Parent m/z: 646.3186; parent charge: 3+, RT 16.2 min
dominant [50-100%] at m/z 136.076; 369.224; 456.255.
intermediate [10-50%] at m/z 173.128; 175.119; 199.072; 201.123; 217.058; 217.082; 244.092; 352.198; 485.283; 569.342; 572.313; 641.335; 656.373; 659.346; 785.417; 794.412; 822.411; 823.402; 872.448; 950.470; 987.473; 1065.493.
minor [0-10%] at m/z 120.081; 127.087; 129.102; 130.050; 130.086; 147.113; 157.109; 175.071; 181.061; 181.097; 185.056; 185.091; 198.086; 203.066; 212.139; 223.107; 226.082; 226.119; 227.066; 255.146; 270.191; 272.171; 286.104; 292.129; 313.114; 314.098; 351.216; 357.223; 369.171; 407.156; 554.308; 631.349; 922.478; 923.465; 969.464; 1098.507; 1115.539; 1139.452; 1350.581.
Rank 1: RLSQSSYQDSESLSPPR
Posterior probability: 0.99
PTMs: none
Explained intensity: 86%
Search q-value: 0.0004
Protein: Lamina-associated polypeptide 2, isoforms alpha/zeta (Tmpo, Q61033)
Annotated peaks: 127.087 [b2-NH3^2], 136.076 [Imm-Y], 157.109 [y1-H2O], 173.128 [int LS-CO], 175.071 [int SS], 175.119 [y1], 185.056 [int DS-H2O], 185.091 [int SP], 199.072 [int SE-H2O], 201.123 [int LS], 203.066 [int DS], 217.082 [int SE], 244.092 [int QD], 255.146 [y2-NH3], 270.191 [b2], 272.171 [y2], 292.129 [int YQ], 351.216 [y3-H2O], 352.198 [y3-NH3], 357.223 [b3], 369.224 [y3], 407.156 [int YQD], 456.255 [y4], 485.283 [b4], 554.308 [b5-H2O], 569.342 [y5], 572.313 [b5], 631.349 [a6], 641.335 [b6-H2O], 656.373 [y6], 659.346 [b6], 785.417 [y7], 794.412 [a7], 822.411 [b7], 872.448 [y8], 922.478 [a8], 950.470 [b8], 969.464 [y9-H2O], 987.473 [y9], 1065.493 [b9], 1098.507 [y10-NH3], 1115.539 [y10], 1350.581 [b12-H2O]

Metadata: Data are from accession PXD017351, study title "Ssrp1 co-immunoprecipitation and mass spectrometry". This sample is of Mus musculus origin. Recorded for this sample: strain: E14 embryonic stem cells; material: cells; treatment: control: 3HA tag only (empty pCAG-3HA); extract: anti-HA immunoprecipitation. For digestion, trypsin was used. Data were collected with HCD fragmentation on Q Exactive.